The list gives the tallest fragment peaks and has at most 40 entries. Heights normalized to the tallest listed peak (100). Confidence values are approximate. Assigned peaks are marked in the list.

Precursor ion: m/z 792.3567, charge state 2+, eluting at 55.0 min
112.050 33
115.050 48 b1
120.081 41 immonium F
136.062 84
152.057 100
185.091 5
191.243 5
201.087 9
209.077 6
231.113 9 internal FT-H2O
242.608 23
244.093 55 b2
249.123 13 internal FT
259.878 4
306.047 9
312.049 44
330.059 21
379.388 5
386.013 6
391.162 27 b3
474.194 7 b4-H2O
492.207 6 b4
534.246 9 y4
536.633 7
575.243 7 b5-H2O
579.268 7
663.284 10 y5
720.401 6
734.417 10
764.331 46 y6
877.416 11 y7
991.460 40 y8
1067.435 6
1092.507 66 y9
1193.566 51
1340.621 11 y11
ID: [+43.0058]-AEFTTNLTEEEEK
Confidence: 0.99
Calculated monoisotopic mass: 1582.6999 Da; Taxon: Homo sapiens; Measured neutral mass: 1582.699 Da; Order taken from the database: E10-K13

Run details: Origin (species): Homo sapiens. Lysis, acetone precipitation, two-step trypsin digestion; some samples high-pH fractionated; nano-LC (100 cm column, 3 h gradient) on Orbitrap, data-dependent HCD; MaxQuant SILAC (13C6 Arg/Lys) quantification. Conditions of this sample: strain: HCA2-hTert; material: primary fibroblasts; genotype: wild type; treatment: heavy SILAC labeling (13C6 Arg, 13C6 Lys); time: 4 days of labeling; medium: SILAC MEM with 15% dialyzed FBS; setting: confluent quiescent culture; fraction: 1. The data were collected using HCD fragmentation.